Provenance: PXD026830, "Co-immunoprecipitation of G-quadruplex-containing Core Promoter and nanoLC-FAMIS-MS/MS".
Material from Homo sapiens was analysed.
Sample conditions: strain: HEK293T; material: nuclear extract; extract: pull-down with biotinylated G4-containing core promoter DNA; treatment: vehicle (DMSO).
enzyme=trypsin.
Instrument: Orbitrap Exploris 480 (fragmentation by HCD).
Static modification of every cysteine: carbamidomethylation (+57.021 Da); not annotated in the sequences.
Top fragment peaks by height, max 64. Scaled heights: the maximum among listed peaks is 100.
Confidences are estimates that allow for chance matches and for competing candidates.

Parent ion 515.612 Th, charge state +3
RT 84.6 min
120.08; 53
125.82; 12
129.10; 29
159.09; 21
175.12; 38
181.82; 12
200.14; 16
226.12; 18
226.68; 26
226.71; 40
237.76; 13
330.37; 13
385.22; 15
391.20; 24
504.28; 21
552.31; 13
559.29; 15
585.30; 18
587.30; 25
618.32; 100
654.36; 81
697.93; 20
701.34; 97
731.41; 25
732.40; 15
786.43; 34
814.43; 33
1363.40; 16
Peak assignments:
175.12  y1 +R
391.20  y3 +SE
504.28  y4 +L
618.32  y5 +N
731.41  y6 +L
385.22  b3 +RVE
587.30  b5 +MA
701.34  b6 +N
814.43  b7 +L
120.08  b2-NH3++
786.43  a7
Best match: RVEMANLLNLSER, 99%
Mods: none; Chemical formula: C64H113N21O21S; Share of listed intensity explained: 55%; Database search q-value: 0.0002; Protein: Homeobox protein Hox-B3 (HOXB3, P14651); Position in protein: 218-230; Organism: Homo sapiens; Neutral mass: 1543.814 Da